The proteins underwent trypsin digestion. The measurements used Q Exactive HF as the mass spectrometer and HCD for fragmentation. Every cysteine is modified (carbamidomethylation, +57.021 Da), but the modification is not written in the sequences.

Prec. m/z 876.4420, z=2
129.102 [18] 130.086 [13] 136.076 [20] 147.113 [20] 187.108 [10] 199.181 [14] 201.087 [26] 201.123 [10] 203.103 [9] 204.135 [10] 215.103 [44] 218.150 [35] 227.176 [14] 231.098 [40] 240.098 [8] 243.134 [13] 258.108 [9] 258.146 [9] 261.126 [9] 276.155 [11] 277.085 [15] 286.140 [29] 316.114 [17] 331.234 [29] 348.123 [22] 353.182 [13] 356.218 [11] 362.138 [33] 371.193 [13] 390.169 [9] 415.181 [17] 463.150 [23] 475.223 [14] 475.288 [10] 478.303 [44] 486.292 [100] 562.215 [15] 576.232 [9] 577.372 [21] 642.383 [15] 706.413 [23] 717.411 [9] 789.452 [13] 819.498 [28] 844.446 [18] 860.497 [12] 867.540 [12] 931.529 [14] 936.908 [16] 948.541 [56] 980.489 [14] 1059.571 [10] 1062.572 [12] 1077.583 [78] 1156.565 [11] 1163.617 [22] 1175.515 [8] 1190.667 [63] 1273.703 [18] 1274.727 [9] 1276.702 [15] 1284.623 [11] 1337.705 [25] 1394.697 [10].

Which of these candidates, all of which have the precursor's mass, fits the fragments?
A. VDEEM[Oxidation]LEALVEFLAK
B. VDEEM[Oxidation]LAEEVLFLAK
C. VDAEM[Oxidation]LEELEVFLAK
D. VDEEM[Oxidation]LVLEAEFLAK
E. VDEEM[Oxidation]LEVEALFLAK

Selected: C, VDAEM[Oxidation]LEELEVFLAK. Match counts for b and y ions: 7 for A, 7 for B, 16 for C, 5 for D and 5 for E.

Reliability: 99%
Peaks accounted for:
147.11: y1
218.15: y2
331.23: y3
478.30: y4
577.37: y5
706.41: y6
819.50: y7
948.54: y8
1077.58: y9
1190.67: y10
1337.71: y11
215.10: b2
286.14: b3
415.18: b4
562.22: b5
1175.52: b10
129.10: y1-H2O
130.09: y1-NH3
201.12: y2-NH3
1059.57: y9-H2O
1273.70: y11-CH4SO
187.11: a2
258.15: a3
844.45: precursor-CH4SO 2+
201.09: AE internal
243.13: LE internal
261.13: M[Oxidation]L internal
277.09: EM[Oxidation] internal
316.11: DAE internal
348.12: AEM[Oxidation] internal
390.17: EM[Oxidation]L internal
463.15: DAEM[Oxidation] internal